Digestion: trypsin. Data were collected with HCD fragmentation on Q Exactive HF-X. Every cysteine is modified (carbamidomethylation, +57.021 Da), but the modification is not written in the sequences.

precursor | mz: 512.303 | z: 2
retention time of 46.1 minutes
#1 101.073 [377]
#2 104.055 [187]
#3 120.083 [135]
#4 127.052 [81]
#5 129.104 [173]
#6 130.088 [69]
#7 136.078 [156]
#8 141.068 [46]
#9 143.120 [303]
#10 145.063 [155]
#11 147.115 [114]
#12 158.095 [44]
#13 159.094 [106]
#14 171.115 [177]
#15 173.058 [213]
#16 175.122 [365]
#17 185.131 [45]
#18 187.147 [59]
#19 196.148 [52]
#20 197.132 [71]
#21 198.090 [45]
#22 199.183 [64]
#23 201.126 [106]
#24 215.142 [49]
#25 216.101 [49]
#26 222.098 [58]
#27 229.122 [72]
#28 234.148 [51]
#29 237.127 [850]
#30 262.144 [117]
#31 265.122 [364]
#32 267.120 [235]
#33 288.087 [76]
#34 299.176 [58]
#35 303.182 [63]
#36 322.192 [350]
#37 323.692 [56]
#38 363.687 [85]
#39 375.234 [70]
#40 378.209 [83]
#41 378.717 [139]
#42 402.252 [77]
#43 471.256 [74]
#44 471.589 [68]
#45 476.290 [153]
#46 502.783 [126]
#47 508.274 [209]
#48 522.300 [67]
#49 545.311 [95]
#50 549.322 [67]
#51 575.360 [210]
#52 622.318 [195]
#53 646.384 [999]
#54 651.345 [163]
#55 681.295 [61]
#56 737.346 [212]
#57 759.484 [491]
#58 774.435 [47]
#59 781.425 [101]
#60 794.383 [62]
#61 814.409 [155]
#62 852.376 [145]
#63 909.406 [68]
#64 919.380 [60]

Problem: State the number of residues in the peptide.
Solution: Number of residues: 9.

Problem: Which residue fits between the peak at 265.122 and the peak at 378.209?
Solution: The difference is 113.087, which corresponds to leucine or isoleucine (L/I), residue mass 113.084.

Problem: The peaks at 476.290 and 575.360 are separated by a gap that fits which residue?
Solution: The difference is 99.070, which corresponds to valine (V), residue mass 99.068.

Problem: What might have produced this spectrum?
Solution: TYLAVTLSR
Conf.: confident

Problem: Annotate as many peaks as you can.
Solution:
- 136.078: immonium Y
- 158.095: y1-NH3+
- 175.122: y1+
- 237.127: a2+
- 265.122: b2+
- 378.209: b3+
- 476.290: y4+
- 575.360: y5+
- 759.484: y7+
Likely also present: DGDDNWFR [z=2] - b2+ 173.058, b3+ 288.087, y2+ 322.192, y3+ 508.274, y4+ 622.318, y5+ 737.346, y6+ 852.376